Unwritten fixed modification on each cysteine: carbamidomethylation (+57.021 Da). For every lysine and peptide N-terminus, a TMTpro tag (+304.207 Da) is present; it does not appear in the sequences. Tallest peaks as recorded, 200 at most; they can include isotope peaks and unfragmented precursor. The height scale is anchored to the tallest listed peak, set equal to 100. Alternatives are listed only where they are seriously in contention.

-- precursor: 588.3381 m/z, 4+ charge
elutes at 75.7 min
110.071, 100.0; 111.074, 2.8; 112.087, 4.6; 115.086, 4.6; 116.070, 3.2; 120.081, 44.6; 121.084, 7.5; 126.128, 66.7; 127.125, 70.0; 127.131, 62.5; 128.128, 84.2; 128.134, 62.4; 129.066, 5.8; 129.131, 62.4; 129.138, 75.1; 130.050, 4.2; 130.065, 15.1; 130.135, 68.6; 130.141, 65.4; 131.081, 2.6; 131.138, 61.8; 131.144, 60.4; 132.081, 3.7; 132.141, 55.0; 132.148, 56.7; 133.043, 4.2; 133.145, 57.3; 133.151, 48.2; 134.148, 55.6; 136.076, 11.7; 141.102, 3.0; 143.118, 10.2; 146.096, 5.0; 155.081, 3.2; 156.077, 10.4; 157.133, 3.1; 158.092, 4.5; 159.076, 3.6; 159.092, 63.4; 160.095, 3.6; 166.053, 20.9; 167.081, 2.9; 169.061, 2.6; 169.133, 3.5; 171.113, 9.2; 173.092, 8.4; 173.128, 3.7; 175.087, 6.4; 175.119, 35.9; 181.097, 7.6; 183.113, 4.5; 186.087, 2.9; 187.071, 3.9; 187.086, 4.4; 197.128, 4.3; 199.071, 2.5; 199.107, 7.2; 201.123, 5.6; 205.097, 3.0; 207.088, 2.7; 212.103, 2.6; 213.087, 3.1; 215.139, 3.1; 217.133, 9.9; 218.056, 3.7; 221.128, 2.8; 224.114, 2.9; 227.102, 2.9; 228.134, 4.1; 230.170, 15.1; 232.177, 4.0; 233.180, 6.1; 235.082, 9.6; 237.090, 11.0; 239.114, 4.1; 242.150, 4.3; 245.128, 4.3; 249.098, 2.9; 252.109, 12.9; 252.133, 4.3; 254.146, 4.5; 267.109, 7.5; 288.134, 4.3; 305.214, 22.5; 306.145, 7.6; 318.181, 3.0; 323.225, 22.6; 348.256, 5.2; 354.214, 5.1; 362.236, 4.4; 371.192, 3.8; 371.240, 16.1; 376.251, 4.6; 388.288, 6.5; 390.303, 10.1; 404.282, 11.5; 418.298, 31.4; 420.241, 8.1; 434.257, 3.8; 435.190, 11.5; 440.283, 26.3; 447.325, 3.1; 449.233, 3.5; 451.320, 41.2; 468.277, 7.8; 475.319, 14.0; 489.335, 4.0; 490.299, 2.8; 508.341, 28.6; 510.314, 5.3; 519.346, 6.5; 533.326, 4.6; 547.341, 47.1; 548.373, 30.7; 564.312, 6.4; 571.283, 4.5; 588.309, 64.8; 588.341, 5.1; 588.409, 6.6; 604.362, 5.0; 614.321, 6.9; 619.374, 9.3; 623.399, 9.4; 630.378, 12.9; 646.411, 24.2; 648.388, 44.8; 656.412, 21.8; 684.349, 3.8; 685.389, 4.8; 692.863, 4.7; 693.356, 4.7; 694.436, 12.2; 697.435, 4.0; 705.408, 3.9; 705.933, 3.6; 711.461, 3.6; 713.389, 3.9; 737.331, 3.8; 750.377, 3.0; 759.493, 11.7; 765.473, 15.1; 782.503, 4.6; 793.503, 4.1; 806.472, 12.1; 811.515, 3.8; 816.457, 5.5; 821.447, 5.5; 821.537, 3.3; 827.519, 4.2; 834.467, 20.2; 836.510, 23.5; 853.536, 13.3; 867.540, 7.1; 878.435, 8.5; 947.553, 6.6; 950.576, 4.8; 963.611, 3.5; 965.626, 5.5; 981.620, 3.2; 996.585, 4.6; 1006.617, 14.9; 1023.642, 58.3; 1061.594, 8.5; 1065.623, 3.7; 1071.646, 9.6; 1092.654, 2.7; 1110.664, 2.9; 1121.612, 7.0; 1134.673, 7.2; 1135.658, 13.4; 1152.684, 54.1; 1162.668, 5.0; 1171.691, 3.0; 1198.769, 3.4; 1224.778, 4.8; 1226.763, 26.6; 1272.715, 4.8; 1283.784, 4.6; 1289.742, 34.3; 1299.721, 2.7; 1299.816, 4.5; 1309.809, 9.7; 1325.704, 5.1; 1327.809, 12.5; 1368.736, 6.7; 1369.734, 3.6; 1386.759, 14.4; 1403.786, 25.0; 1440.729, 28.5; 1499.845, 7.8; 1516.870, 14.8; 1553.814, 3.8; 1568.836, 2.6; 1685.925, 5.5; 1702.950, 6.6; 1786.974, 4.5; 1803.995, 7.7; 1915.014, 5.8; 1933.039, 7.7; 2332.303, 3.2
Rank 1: LETWLNHEGIAAALRPVR
Assignment confidence: 0.99
Next best: none
PTMs: only the fixed ones | Formula: C100[13C]7H173N29[15N]2O28 | Monoisotopic mass: 2349.3242 Da | Explained intensity: 67% | Bond coverage: 14 of 17 | Measured neutral mass: 2349.323 Da
Fragment matches:
- H immonium, 110.071
- reporter, 128.128
- reporter, 129.138
- reporter, 127.125
- reporter, 130.135
- reporter, 126.128
- reporter, 130.141
- W immonium, 159.092
- reporter, 127.131
- reporter, 129.131
- reporter, 128.134
- reporter, 131.138
- reporter, 131.144
- y10, 1023.642
- reporter, 133.145
- reporter, 132.148
- reporter, 134.148
- reporter, 132.141
- y11, 1152.684
- reporter, 133.151
- b2, 547.341
- b3, 648.388
- y1, 175.119
- y12, 1289.742
- b1, 418.298
- y13, 1403.786
- y8-17, 836.510
- cleaved tag, 305.214
- b4, 834.467
- y3, 371.240
- y7-17, 765.473
- y10-17, 1006.617
- y14, 1516.870
- y13-17, 1386.759
- y11-17, 1135.658
- y8, 853.536
- int NH, 252.109
- b3-18, 630.378
- y6-17, 694.436
- a4, 806.472
- int GI-28, 143.118
- a1, 390.303
- y5-17, 623.399
- int GI, 171.113
- b6, 1061.594
- y14-17, 1499.845
- y17, 1933.039
- y16, 1803.995
- int HE, 267.109
- y11-18, 1134.673
- b5, 947.553
- y15, 1702.950
- a2, 519.346
- y17-18, 1915.014
- b4-18, 816.457
- y15-17, 1685.925
- y4-17, 510.314
- prec(4+), 588.341
- y3-17, 354.214
- y12-17, 1272.715
- b9(2+), 692.863
- R-17 immonium, 112.087
- y7, 782.503
- y1-17, 158.092
- y16-17, 1786.974
- int TW, 288.134
- int GIA, 242.150
- int PV, 197.128
- int LN, 228.134
- int HE-28, 239.114
- int EG, 187.071
- b9-17(2+), 684.349
- int EGIA, 371.192
- int EG-28, 159.076
- y6, 711.461
- W immonium+i, 160.095
- int PV-28, 169.133
- int HE-18, 249.098
- int NH-28, 224.114
- H immonium+i, 111.074
- b11, 1568.836
- int EG-18, 169.061

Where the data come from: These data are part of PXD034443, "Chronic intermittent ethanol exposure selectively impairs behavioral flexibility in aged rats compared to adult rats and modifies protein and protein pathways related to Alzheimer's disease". Biological source: Rattus norvegicus. Sample conditions: material: hippocampus; time: young adult (8 weeks old at start); tmt mix: ethanol gavage and water gavage rats; fraction: 18. Proteolysis was carried out with trypsin. These spectra were measured on Q Exactive HF.